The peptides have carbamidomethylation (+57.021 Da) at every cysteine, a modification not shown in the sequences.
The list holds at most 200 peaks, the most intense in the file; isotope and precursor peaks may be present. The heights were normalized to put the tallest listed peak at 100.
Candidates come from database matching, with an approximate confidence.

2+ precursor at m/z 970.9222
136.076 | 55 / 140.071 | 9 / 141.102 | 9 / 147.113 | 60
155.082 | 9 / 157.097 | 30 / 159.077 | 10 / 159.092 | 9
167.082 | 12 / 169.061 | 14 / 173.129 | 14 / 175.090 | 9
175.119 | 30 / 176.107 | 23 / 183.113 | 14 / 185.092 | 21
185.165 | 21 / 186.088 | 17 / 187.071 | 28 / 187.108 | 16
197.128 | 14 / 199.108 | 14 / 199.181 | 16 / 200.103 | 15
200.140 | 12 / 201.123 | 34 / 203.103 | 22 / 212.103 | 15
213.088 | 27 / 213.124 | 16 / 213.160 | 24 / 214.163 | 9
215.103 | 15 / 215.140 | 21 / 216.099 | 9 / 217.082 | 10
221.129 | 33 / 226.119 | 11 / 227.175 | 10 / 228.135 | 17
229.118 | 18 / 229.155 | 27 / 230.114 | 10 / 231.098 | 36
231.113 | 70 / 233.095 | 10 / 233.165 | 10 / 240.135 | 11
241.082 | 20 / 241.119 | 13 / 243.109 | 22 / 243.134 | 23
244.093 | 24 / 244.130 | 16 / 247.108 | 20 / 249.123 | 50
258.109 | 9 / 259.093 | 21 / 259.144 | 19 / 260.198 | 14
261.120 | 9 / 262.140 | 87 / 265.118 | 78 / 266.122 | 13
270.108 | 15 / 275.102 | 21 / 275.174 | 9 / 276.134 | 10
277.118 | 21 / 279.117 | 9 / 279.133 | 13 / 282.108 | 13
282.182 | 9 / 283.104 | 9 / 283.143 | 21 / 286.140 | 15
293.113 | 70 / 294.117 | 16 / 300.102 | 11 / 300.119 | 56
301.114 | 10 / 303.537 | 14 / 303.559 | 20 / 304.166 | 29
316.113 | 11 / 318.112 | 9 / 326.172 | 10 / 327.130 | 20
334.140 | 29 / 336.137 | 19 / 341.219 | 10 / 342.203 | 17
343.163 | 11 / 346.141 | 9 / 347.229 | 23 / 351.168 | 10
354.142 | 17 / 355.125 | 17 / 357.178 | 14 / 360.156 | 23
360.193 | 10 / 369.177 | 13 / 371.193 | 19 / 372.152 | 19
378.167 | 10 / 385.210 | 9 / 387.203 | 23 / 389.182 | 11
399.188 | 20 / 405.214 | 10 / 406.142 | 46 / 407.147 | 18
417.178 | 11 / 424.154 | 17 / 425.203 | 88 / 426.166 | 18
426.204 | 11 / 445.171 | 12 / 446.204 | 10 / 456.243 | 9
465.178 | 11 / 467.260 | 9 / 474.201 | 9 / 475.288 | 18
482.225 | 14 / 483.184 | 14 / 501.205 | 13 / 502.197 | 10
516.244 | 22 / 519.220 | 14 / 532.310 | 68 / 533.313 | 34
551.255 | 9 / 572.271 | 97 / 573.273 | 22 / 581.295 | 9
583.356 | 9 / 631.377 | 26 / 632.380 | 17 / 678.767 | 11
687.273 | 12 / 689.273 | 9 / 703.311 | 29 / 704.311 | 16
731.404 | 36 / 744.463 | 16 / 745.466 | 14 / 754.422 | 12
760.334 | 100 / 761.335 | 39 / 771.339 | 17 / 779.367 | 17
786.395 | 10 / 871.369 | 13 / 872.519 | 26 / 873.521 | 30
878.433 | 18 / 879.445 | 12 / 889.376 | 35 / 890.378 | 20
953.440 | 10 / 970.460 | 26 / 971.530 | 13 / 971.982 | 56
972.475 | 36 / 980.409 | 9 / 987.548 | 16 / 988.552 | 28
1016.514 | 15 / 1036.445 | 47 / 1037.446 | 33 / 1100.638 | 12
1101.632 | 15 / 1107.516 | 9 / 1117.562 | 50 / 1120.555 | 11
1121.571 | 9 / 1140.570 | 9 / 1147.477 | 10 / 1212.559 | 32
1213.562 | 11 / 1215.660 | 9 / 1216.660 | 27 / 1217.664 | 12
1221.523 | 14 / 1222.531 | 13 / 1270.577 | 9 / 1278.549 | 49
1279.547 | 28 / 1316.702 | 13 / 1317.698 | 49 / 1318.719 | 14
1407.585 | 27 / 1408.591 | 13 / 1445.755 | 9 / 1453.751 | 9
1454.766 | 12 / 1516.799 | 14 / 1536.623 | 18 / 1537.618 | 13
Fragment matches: 136.076 (imm. Y) | 147.113 (y1) | 157.097 (b2) | 243.109 (internal GGQ) | 244.093 (internal EGG) | 244.130 (y2-H2O) | 262.140 (y2) | 300.102 (internal EGM-H2O) | 304.166 (b3) | 316.113 (internal EEG) | 318.112 (internal EGM) | 334.140 (internal FEG) | 336.137 (internal GMF) | 360.156 (internal FTE-H2O) | 372.152 (internal EGGQ) | 378.167 (internal FTE) | 387.203 (b4-H2O) | 405.214 (b4) | 425.203 (y3) | 426.166 (internal FYD) | 426.204 (y3 isotope) | 465.178 (internal FEGM) | 516.244 (b5-H2O) | 572.271 (y4) | 573.273 (y4 isotope) | 703.311 (y5) | 704.311 (y5 isotope) | 760.334 (y6) | 761.335 (y6 isotope) | 871.369 (y7-H2O) | 889.376 (y7) | 890.378 (y7 isotope) | 1036.445 (y8) | 1037.446 (y8 isotope) | 1147.477 (y9-NH3) | 1221.523 (y10) | 1222.531 (y10 isotope) | 1278.549 (y11) | 1279.547 (y11 isotope) | 1407.585 (y12) | 1408.591 (y12 isotope) | 1536.623 (y13) | 1537.618 (y13 isotope)
Peptide candidates:
* GVFTEEGGQFEGMFYDK	near certain, 99%
Modified residues: none
Elemental formula: C88H121N19O29S
Monoisotopic mass: 1939.8298 Da
Precursor error: +0.0 ppm
Intensity explained: 31%
Backbone bonds with an ion: 14 of 16
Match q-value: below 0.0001
Observed mass: 1939.830 Da

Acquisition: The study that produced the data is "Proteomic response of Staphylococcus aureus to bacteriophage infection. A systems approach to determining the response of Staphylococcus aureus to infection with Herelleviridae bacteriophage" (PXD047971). The sample comes from Staphylococcus aureus. Experimental condition: strain: SA191REV (sequence type 239); material: cells; medium: LB. The digest was prepared with trypsin. MS instrument: Q Exactive HF.